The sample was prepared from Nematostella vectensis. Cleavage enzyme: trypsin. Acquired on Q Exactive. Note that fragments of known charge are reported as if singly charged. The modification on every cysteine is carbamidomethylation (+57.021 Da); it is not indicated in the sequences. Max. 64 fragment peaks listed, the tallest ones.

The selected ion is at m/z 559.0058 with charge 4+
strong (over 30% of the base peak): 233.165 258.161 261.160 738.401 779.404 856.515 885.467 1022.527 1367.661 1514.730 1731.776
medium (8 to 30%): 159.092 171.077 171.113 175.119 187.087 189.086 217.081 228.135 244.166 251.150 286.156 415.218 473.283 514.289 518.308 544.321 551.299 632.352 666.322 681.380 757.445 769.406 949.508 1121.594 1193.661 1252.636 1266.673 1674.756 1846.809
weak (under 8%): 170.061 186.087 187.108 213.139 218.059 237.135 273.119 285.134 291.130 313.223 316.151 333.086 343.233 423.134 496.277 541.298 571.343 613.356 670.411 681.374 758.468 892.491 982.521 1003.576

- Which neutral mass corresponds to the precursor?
  Neutral mass = 4 × (m/z − 1.00728) = 2231.994 Da.

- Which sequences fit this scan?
  1) VWTDGCFDMVHFGHANALR, 99%

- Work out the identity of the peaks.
  175.12: y1; 473.28: y4; 544.32: y5; 681.38: y6; 738.40: y7; 885.47: y8; 1022.53: y9; 1121.59: y10; 1252.64: y11; 1367.66: y12; 1514.73: y13; 1674.76: y14; 1731.78: y15; 1846.81: y16; 286.16: b2; 258.16: a2; 186.09: int(AN); 189.09: int(TD-28); 217.08: int(TD); 218.06: int(GC); 237.14: int(VH); 285.13: int(HF); 333.09: int(DGC); 423.13: int(CFD); 159.09: imm. W

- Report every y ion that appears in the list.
  y1, y4, y5, y6, y7, y8, y9, y10, y11, y12, y13, y14, y15 and y16.

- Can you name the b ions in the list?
  b2.

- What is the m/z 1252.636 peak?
  Identity of m/z 1252.636: y11 - the last 11 residues (MVHFGHANALR), charge 1+.

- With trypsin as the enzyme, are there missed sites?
  None.